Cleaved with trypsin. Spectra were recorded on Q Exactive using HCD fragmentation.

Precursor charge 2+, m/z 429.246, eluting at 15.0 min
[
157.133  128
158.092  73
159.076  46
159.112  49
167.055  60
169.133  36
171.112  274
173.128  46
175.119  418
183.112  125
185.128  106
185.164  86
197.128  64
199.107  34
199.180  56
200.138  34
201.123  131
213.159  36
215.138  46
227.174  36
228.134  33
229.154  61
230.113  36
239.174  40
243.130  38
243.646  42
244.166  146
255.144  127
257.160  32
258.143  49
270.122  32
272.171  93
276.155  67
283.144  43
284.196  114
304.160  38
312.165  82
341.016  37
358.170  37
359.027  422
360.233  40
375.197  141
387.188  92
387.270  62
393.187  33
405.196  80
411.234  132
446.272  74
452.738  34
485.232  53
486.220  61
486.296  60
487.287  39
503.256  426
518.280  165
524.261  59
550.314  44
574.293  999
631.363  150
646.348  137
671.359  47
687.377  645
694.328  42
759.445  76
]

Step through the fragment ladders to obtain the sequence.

For the precursor at m/z 429.246 in charge state 2+, the neutral mass is 856.477 Da.

Stepping through the y ions from the C-terminus, beginning from water plus a proton (19.018):
y1 175.119: +156.101 = R
y2 304.160: +129.041 = E
y3 375.197: +71.037 = A
y4 503.256: +128.059 = Q
y5 574.293: +71.037 = A
y6 687.377: +113.084 = L/I
The whole peptide (MH+) lies 170.11 above the last y ion, matching a gap (could be A + V, or G + L/I, in either order)

The b series goes from the N-terminus, and its starting value is a proton (1.007):
b2 171.112: +170.105 = a gap (could be A + V, or G + L/I, in either order)
b3 284.196: +113.084 = L/I

That gives <gap 170.105>LAQAER; these steps do not settle the rest. Each L may be isoleucine.

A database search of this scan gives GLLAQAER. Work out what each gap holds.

GL weighs 170.106, for the gap of 170.105.
Calculated mass 856.477 Da; observed 856.477 Da.

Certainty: 99%
Peak assignments:
ion	m/z
internal-LA-CO	157.133
y(1)-NH3	158.092
b(2)	171.112
y(1)	175.119
internal-LA	185.128
internal-LL-CO	199.180
internal-LL	227.174
b(3)	284.196
y(2)	304.160
y(3)-NH3	358.170
y(3)	375.197
y(4)	503.256
y(5)	574.293
y(6)	687.377